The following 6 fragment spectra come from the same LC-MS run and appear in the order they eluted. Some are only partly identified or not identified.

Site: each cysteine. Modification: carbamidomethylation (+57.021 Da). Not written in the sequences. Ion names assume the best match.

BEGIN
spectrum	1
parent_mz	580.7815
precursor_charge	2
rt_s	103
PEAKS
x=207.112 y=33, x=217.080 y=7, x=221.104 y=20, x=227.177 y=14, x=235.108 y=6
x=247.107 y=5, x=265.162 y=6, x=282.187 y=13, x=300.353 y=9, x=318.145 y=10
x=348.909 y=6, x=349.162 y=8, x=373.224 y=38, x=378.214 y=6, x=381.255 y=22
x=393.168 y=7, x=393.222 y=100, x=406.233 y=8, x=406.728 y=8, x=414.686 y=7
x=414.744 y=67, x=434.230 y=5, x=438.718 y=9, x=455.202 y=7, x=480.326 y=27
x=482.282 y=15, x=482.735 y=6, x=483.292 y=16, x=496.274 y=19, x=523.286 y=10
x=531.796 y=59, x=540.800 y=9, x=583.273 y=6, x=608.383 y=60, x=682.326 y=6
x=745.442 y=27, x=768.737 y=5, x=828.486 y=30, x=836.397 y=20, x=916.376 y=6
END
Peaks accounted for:
414.744  y7-H3PO4²⁺
608.383  y5
531.796  prec-H3PO4²⁺
373.224  y6²⁺
207.112  a2
828.486  y7-H3PO4
480.326  y4
745.442  y6
381.255  y3
496.274  y8-H3PO4²⁺
282.187  y2
318.145  b3-H3PO4
455.202  b4-H3PO4
265.162  y2-NH3
235.108  b2
682.326  b6-H3PO4
Suggested sequence: AYT[Phospho]HQVVTR[Label:13C(6)]
Certainty: 0.99
Runners-up: none in contention

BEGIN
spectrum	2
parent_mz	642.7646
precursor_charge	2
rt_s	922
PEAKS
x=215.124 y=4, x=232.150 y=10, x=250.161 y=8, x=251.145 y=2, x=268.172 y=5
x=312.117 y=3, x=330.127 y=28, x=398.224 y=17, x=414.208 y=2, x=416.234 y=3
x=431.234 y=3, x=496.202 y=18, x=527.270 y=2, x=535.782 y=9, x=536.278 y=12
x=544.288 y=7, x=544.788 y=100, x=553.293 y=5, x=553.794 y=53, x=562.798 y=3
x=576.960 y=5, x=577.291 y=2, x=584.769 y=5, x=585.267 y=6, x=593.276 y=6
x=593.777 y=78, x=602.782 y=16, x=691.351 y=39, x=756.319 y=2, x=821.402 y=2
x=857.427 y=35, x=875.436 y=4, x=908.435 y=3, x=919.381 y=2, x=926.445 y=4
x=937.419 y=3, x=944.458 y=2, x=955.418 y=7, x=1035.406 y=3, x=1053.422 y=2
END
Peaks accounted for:
593.777  prec-H3PO4²⁺
691.351  y5
857.427  y7-H3PO4
330.127  b2
496.202  b4-H3PO4
232.150  b2-H3PO4
250.161  y2-H2O
268.172  y2
431.234  y3
312.117  b2-H2O
756.319  b6-H3PO4
414.208  y3-NH3
251.145  y2-NH3
919.381  b7-H3PO4
Suggested sequence: R[Label:13C(6)]S[Phospho]PS[Phospho]PYYSR[Label:13C(6)]
Certainty: 0.99
Runners-up: none in contention

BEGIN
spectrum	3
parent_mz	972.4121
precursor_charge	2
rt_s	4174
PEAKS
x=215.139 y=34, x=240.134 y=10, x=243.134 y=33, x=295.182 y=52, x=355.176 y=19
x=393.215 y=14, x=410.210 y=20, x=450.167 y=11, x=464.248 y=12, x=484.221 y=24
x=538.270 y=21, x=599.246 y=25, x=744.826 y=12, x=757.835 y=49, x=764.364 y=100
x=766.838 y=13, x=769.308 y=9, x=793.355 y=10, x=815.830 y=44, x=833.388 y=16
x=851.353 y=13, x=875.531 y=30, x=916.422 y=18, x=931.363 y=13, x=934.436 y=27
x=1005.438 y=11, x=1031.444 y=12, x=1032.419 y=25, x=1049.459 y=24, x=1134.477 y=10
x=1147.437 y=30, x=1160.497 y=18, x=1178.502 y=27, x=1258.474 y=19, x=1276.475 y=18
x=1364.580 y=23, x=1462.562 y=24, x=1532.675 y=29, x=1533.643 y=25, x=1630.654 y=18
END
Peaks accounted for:
764.364  y6
295.182  y2
815.830  y13²⁺
215.139  a2
243.134  b2
1147.437  y9
1532.675  y13-H3PO4
1178.502  y10-H3PO4
934.436  y8-H3PO4
1032.419  y8
599.246  int. PAWED
484.221  int. PAWE
1462.562  y11
1049.459  y9-H3PO4
1364.580  y11-H3PO4
538.270  y4
410.210  y3
1258.474  y10-H2O
355.176  int. PAW
1630.654  y13
1276.475  y10
833.388  y7-H3PO4
393.215  b4-H2O
931.363  y7
851.353  y14²⁺
766.838  y13-H3PO4²⁺
464.248  b5-H2O
240.134  int. APA
Suggested sequence: ELAPAWEDTS[Phospho]PEQDNR[Label:13C(6)]
Certainty: 0.99
Runners-up: none in contention

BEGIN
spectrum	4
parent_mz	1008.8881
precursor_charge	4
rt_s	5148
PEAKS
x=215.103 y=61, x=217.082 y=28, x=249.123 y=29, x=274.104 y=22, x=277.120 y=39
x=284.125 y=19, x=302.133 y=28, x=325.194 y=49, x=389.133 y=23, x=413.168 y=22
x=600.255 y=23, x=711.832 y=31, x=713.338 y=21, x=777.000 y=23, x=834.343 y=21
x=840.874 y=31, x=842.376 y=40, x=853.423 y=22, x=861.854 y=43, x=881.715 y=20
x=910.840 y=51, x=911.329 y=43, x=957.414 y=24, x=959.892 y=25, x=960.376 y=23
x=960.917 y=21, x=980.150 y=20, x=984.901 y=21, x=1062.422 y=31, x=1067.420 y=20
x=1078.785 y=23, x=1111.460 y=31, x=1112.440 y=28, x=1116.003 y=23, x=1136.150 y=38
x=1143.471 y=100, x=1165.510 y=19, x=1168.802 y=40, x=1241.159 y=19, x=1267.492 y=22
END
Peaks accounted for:
1143.471  y10
215.103  b2
325.194  y3
842.376  y7
277.120  int. EF
711.832  y12²⁺
1062.422  b10-H3PO4
840.874  y14²⁺
249.123  int. EF-CO
302.133  b3
217.082  int. SE
957.414  y8
777.000  y19³⁺
1116.003  y19-H3PO4²⁺
389.133  int. DSEG
600.255  y5
274.104  int. SEG
413.168  b4-H2O
713.338  y6
834.343  y21³⁺
881.715  y23³⁺
284.125  b3-H2O
Suggested sequence: VDSEGDFS[Phospho]ENDDAAGDFR[Label:13C(6)]S[Phospho]GDEEFK[Label:2H(4)]GEDELCDSGR[Label:13C(6)]
Certainty: 0.65
Runners-up: VDS[Phospho]EGDFSENDDAAGDFR[Label:13C(6)]S[Phospho]GDEEFK[Label:2H(4)]GEDELCDSGR[Label:13C(6)] (prob. 0.20); other (prob. 0.15)
Same sequence; the site is what is uncertain.

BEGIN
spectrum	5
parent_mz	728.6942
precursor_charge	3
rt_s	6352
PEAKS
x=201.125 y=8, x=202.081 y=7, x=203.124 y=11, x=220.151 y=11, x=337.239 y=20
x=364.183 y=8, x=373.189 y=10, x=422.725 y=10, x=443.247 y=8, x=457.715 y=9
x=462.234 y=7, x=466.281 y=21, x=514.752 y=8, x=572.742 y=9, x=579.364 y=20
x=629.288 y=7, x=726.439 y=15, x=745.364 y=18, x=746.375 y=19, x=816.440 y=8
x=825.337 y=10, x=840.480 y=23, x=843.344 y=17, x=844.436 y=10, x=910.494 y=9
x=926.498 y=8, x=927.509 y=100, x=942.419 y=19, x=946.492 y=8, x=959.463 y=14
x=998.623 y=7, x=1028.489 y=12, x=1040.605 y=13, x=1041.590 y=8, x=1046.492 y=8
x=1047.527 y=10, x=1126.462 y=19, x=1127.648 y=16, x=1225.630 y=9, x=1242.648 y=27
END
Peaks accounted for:
927.509  y8
1242.648  y11
840.480  y7
466.281  y4
337.239  y3
579.364  y5
1126.462  b12-H2O
942.419  b10
745.364  b9-H3PO4
843.344  b9
726.439  y6
959.463  b11-H3PO4
1040.605  y9
203.124  b2-NH3
220.151  b2
844.436  b10-H3PO4
825.337  b9-H2O
373.189  b9-H3PO4²⁺
422.725  b10-H3PO4²⁺
572.742  b12²⁺
910.494  y8-NH3
1225.630  y11-NH3
443.247  b5-H3PO4
1046.492  b12-H3PO4
201.125  int. SL
462.234  int. LSNF
629.288  b13²⁺
202.081  int. SN
Suggested sequence: GR[Label:13C(6)]PGS[Phospho]GTSGVDSLSNFIESVK[Label:2H(4)]
Certainty: 0.60
Runners-up: GR[Label:13C(6)]PGSGT[Phospho]SGVDSLSNFIESVK[Label:2H(4)] (prob. 0.25); GR[Label:13C(6)]PGSGTS[Phospho]GVDSLSNFIESVK[Label:2H(4)] (prob. 0.10)
Same sequence; the site is what is uncertain.

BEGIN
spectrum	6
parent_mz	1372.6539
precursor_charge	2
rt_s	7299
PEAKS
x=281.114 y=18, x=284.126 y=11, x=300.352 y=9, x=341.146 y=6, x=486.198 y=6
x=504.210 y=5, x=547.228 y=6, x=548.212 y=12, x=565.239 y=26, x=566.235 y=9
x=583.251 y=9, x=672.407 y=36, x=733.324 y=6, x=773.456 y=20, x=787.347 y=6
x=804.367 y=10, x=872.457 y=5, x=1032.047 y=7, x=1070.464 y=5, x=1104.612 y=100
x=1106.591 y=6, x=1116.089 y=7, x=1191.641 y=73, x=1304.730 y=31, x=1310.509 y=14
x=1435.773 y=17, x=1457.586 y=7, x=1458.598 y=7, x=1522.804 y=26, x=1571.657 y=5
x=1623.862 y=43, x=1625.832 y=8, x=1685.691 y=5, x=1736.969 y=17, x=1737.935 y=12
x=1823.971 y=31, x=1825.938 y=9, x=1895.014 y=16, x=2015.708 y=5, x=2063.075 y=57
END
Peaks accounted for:
1104.612  y10
1191.641  y11
1623.862  y15
672.407  y6
1823.971  y17
1304.730  y12
1522.804  y14
773.456  y7
1435.773  y13
1895.014  y18
583.251  b7-H3PO4
1032.047  y20²⁺
1116.089  y22²⁺
Suggested sequence: GNSSS[Phospho]PAPAASITSMLSPSFTPTSVIR with an M+1 precursor
Certainty: 0.60
Runners-up: GNSS[Phospho]SPAPAASITSMLSPSFTPTSVIR with an M+1 precursor (prob. 0.20); GNS[Phospho]SSPAPAASITSMLSPSFTPTSVIR with an M+1 precursor (prob. 0.10)
Same sequence; the site is what is uncertain.

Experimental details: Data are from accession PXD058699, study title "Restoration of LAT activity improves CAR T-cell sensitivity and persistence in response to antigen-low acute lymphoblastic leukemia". Sample source (organism): Homo sapiens. The sample: strain: Jurkat (CD22BBz CAR clone) co-incubated with NALM6; material: cells; time: 15 min co-incubation; extract: phosphopeptides (TiO2 and Fe-NTA enrichment); fraction: high pH fraction 6. The protein sample was treated with trypsin for digestion. The peptide ions were fragmented by HCD; the mass spectrometer was Q Exactive HF-X.